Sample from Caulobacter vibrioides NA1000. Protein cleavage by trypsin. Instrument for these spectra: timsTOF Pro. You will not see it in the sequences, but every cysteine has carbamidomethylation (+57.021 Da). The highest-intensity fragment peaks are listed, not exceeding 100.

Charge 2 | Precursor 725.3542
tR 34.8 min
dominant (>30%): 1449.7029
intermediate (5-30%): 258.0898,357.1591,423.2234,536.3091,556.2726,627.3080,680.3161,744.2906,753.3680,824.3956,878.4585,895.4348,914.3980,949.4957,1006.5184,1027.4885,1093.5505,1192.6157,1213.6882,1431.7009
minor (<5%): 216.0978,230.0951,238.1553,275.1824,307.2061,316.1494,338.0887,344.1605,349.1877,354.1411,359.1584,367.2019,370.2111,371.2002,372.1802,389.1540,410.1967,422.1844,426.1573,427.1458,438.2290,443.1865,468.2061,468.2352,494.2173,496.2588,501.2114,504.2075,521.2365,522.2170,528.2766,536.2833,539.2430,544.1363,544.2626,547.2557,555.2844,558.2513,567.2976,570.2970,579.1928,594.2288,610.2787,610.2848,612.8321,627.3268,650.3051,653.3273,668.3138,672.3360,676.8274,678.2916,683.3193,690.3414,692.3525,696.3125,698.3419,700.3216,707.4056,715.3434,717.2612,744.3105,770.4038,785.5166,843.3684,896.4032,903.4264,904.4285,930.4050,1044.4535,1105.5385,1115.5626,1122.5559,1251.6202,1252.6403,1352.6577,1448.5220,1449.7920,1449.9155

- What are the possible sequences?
  - PCVSGAGDVAIFEK, probability 99%

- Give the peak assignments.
  216.0978 = int(SGA); 230.0951 = a2; 258.0898 = b2; 357.1591 = b3; 423.2234 = y3; 501.2114 = b5; 536.3091 = y4; 668.3138 = y13-NH3 2+; 676.8274 = y13 2+; 744.2906 = b8; 843.3684 = b9; 878.4585 = y8; 914.3980 = b10; 949.4957 = y9; 1006.5184 = y10; 1027.4885 = b11; 1093.5505 = y11; 1192.6157 = y12; 1352.6577 = y13; 1449.7029 = p

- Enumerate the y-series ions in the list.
  y3, y4, y8, y9, y10, y11, y12 and y13.

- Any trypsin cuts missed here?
  None.